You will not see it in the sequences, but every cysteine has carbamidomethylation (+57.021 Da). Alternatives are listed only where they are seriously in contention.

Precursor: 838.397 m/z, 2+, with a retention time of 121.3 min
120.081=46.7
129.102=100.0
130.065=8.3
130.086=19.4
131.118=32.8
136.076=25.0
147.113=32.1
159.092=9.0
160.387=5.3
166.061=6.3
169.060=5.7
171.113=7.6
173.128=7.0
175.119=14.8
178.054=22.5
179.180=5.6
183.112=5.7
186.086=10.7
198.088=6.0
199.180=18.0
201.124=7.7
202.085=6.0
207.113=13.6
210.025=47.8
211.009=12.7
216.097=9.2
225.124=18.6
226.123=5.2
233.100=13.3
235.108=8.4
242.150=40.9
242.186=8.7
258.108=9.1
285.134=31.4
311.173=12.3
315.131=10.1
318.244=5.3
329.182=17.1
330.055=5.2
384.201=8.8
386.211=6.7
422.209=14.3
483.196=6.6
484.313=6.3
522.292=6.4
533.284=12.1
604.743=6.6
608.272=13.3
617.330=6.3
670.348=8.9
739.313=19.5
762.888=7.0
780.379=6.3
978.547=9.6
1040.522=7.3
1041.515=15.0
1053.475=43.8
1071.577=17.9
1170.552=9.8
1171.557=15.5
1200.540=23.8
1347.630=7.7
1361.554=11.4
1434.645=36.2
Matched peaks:
m/z 147.113: y_1 +K
m/z 422.209: y_4 +SGM
m/z 608.272: y_6 +GE
m/z 739.313: y_7 +M
m/z 1053.475: y_11
m/z 1200.540: y_12 +F
m/z 1434.645: y_14 +SF
m/z 242.150: b_2 +LQ
m/z 329.182: b_3 +S
m/z 129.102: y_1-H2O
m/z 130.086: y_1-NH3
m/z 225.124: b_2-NH3
m/z 311.173: b_3-H2O
m/z 198.088: internal GGT-H2O
m/z 216.097: internal GGT
m/z 120.081: imm(F)
Plausible peptides:
1) LQSFFGGTVMGESGMK	99%
PTMs: none | Calculated monoisotopic mass: 1674.7746 Da | Cleavages seen: 8 of 15 | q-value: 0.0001 | Precursor neutral mass: 1674.779 Da

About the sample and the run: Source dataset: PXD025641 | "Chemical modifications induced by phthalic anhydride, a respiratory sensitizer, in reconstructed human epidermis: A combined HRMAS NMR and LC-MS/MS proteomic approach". Origin (species): Homo sapiens. The sample: material: reconstructed human epidermis; treatment: phthalic anhydride (13C). The proteins had been digested by trypsin. The instrument in this experiment was Q Exactive HF.